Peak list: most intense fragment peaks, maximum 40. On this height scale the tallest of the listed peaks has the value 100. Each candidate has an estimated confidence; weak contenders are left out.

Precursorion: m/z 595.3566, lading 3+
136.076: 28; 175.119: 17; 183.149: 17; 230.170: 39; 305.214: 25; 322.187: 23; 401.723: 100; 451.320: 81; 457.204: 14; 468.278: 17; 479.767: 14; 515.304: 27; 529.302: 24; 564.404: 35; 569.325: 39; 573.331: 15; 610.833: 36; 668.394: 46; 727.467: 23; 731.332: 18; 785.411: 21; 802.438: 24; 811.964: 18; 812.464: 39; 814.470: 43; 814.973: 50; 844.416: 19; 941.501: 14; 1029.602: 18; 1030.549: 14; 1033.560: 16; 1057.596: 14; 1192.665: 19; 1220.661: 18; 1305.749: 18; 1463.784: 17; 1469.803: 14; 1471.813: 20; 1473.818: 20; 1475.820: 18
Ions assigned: y1 at 451.320; y2 at 564.404; y3 at 727.467; b4 at 802.438; b4++ at 401.723; b6++ at 479.767; b7 at 1057.596; b7++ at 529.302; b8 at 1220.661; b8++ at 610.833; b2-NH3 at 573.331; b4-NH3 at 785.411; b6-NH3 at 941.501; a7 at 1029.602; a8 at 1192.665; imm(Y) at 136.076; whole tag at 305.214
Putative peptide: (tmtpro)-ERPDVGVYIK(tmtpro)
Confidence: near certain
Modified residues: a TMTpro tag on the N-terminus and a TMTpro tag on K10 | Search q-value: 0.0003 | Observed mass: 1783.048 Da | Order not shown by the fragments: E1-D4, V5-G6

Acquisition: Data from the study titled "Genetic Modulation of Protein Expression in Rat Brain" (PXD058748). The origin of the sample is Rattus norvegicus. Conditions of this sample: material: whole brain. Digestion of the proteins employed trypsin. Recorded with HCD fragmentation (instrument: Orbitrap Fusion).